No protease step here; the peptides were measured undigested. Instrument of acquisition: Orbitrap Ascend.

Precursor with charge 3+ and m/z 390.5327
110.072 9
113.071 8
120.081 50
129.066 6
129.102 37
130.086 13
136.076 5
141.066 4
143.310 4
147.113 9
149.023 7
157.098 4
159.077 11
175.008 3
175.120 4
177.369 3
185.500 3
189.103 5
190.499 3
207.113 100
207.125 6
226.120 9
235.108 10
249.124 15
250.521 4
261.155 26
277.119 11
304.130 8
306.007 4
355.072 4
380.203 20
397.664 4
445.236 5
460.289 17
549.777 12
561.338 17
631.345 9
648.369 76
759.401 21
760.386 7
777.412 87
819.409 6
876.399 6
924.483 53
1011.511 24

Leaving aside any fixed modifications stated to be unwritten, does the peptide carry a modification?
No.

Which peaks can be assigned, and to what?
147.113 [y1 +K]; 460.289 [y4 +ANK]; 561.338 [y5 +T]; 648.369 [y6 +S]; 777.412 [y7 +E]; 924.483 [y8 +F]; 1011.511 [y9 +S]; 549.777 [y10++ +S]; 159.077 [b2 +AS]; 129.102 [y1-H2O]; 130.086 [y1-NH3]; 631.345 [y6-NH3]; 759.401 [y7-H2O]; 760.386 [y7-NH3]; 380.203 [y7-H2O++]; 141.066 [b2-H2O]; 207.113 [int(SF-CO)]; 235.108 [int(SF)]; 249.124 [int(FE-CO)]; 277.119 [int(FE)]; 120.081 [Imm-F]

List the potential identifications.
ASSFESTANKK - confident

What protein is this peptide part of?
Kinesin-like protein KIF3B (KIF3B, O15066), residues 702 to 712.

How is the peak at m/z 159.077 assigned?
Ion b2 is the peak at m/z 159.077: the first 2 residues (AS), charge 1+.

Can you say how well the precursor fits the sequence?
Expected m/z 390.5314; deviation +3.3 ppm.